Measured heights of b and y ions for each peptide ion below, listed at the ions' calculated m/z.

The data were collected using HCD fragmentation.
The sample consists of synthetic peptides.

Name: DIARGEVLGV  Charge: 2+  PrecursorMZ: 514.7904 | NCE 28
    854.47=100 (b8)
    741.39=79 (b7)
    175.11=72 (y2)
    911.49=39 (b9)
    642.32=22 (b6)
    118.09=20 (y1)
    288.19=13 (y3)
    800.46=13 (y8)
    456.25=4 (b9(2+))
    456.26=4 (b4)
    229.12=4 (b2)
    371.20=3 (b7(2+))
    513.28=2 (b5)
    321.66=2 (b6(2+))
    729.43=2 (y7)
    427.74=2 (b8(2+))
    387.26=1 (y4)
    300.16=1 (b3)

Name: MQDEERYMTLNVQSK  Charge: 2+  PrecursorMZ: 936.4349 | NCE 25
    1510.67=100 (b12)
    1638.73=87 (b13)
    1297.56=76 (b10)
    749.37=68 (y12(2+))
    1083.42=55 (b8)
    362.20=54 (y3)
    575.31=46 (y5)
    1411.60=41 (b11)
    706.30=40 (b11(2+))
    461.27=40 (y4)
    755.84=31 (b12(2+))
    684.85=28 (y11(2+))
    806.89=27 (y13(2+))
    789.45=26 (y7)
    688.40=22 (y6)
    1083.55=20 (y9)
    260.11=18 (b2)
    819.87=17 (b13(2+))

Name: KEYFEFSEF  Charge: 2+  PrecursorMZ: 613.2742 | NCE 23
    1060.46=100 (b8)
    166.09=79 (y1)
    844.39=43 (b6)
    931.42=38 (b7)
    697.32=29 (b5)
    382.16=12 (y3)
    529.23=12 (y4)
    568.28=12 (b4)
    295.13=11 (y2)
    421.21=8 (b3)
    658.27=4 (y5)
    466.21=4 (b7(2+))
    805.34=4 (y6)
    530.73=3 (b8(2+))
    258.14=3 (b2)
    422.70=2 (b6(2+))
    968.40=1 (y7)